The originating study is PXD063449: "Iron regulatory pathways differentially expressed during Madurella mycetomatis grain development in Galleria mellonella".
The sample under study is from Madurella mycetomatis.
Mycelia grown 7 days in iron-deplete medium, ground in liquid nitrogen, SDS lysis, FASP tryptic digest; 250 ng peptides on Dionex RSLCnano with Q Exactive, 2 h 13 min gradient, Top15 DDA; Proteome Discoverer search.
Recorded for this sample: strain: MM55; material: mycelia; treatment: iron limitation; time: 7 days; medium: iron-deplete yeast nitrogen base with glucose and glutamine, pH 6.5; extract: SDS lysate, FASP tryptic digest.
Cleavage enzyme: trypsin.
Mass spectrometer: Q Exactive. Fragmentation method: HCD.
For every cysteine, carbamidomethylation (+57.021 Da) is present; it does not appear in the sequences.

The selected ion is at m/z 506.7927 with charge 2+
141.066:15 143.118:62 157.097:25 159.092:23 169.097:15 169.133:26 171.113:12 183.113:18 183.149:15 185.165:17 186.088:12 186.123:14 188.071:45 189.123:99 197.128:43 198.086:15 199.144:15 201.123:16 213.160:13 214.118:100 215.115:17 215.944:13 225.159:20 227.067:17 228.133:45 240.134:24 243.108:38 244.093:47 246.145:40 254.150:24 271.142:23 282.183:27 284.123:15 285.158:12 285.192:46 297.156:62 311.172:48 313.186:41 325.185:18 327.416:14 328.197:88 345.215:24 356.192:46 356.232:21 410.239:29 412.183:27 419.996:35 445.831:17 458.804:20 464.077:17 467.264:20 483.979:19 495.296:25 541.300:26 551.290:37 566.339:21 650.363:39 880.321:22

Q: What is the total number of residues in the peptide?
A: Number of residues: 13.

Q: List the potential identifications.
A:
1. GAGGLVGGVVGGL (confident, 99%)

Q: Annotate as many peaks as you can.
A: 189.123 y2; 328.197 a5; 356.192 b5; 228.133 y3-H2O; 246.145 y3; 650.363 b9-H2O; 243.108 b4; 551.290 b8-H2O; 345.215 y4; 215.115 a4; 186.088 b3; 171.113 y2-H2O

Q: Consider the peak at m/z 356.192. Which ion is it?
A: Ion b5 is the peak at m/z 356.192: the first 5 residues (GAGGL), charge 1+.

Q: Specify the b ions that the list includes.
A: b3, b4 and b5.